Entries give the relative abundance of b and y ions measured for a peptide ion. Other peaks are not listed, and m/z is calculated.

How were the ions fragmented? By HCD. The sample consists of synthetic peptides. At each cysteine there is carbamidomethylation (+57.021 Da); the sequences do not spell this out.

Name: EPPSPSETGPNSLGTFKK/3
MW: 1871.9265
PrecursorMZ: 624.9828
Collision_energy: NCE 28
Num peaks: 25
147.113 23 y1
227.103 29 b2
275.208 16 y2
347.218 4 y6²⁺
390.734 10 y7²⁺
422.276 16 y3
496.282 48 y9²⁺
523.324 5 y4
524.793 42 y10²⁺
575.317 50 y11²⁺
580.345 68 y5
639.838 34 y12²⁺
683.354 65 y13²⁺
693.429 26 y6
731.880 999 y14²⁺
775.396 224 y15²⁺
823.923 734 y16²⁺
872.449 4 y17²⁺
894.504 13 y8
991.557 40 y9
1048.579 57 y10
1149.626 39 y11
1278.669 11 y12
1365.701 11 y13
1462.754 4 y14

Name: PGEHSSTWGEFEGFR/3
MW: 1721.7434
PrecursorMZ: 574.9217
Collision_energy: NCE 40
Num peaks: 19
155.081 258 b2
175.119 695 y1
211.095 92 b4²⁺
254.611 56 b5²⁺
284.124 162 b3
298.127 38 b6²⁺
322.187 105 y2
379.209 999 y3
421.183 291 b4
508.251 621 y4
595.247 90 b6
655.320 793 y5
696.295 177 b7
784.362 212 y6
841.384 807 y7
939.396 61 b9
1027.463 105 y8
1068.438 34 b10
1128.511 37 y9

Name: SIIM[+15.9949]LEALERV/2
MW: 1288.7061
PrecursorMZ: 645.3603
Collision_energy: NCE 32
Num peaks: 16
201.123 461 b2
274.187 104 y2
314.207 215 b3
403.230 126 y3
415.243 12 y7²⁺
461.243 164 b4
488.760 98 y8²⁺
516.314 175 y4
545.302 171 y9²⁺
574.327 34 b5
587.351 447 y5
703.370 13 b6
716.394 713 y6
829.478 999 y7
976.513 519 y8
1089.597 231 y9

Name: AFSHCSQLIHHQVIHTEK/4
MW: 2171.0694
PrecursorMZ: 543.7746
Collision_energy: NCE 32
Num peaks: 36
147.113 287 y1
219.113 258 b2
257.635 52 y4²⁺
276.155 142 y2
314.177 69 y5²⁺
376.868 61 y9³⁺
377.203 341 y3
414.563 35 y10³⁺
443.204 67 b4
482.895 107 b12³⁺
496.270 470 y8²⁺
514.262 372 y4
564.799 590 y9²⁺
577.298 145 y14³⁺
591.280 37 b10²⁺
621.341 266 y10²⁺
622.985 501 y15³⁺
627.346 205 y5
651.995 999 y16³⁺
659.809 60 b11²⁺
675.995 49 b17³⁺
677.883 294 y11²⁺
701.018 475 y17³⁺
723.838 275 b12²⁺
726.414 140 y6
741.912 61 y12²⁺
773.373 181 b13²⁺
785.428 201 y13²⁺
818.325 164 b7
829.915 52 b14²⁺
854.473 169 y7
865.444 508 y14²⁺
931.409 185 b8
991.532 175 y8
1044.493 59 b9
1128.591 55 y9

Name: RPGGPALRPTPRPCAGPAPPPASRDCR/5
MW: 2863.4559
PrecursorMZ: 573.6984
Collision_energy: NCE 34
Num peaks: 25
175.119 101 y1
233.132 85 b5²⁺
325.193 30 b7²⁺
335.150 999 y2
335.198 50 b10³⁺
352.507 69 y9³⁺
368.204 54 b4
403.243 253 b8²⁺
408.536 42 y11³⁺
419.583 63 b12³⁺
479.730 65 y8²⁺
528.256 220 y9²⁺
528.956 32 b15³⁺
536.294 131 b6
547.963 237 b16³⁺
563.775 36 y10²⁺
603.993 988 b18³⁺
612.301 195 y11²⁺
621.302 78 y17³⁺
640.812 166 y12²⁺
649.378 41 b7
676.330 150 y13²⁺
687.335 419 y19³⁺
804.872 66 y15²⁺
861.400 44 y7

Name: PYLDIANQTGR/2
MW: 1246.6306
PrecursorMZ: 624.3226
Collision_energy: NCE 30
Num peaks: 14
175.119 141 y1
232.140 49 y2
261.123 985 b2
333.188 55 y3
374.207 192 b3
461.247 50 y4
489.234 536 b4
575.290 250 y5
602.318 83 b5
646.327 591 y6
759.411 478 y7
874.438 719 y8
987.522 999 y9
1150.585 360 y10

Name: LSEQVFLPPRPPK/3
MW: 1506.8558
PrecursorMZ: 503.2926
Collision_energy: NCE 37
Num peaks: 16
147.113 21 y1
201.123 64 b2
244.166 15 y2
249.163 5 y4²⁺
297.690 16 y5²⁺
341.218 74 y3
346.216 259 y6²⁺
458.225 49 b4
497.319 45 y4
557.293 43 b5
594.372 336 y5
691.425 999 y6
704.361 17 b6
804.509 171 y7
951.577 197 y8
1050.646 49 y9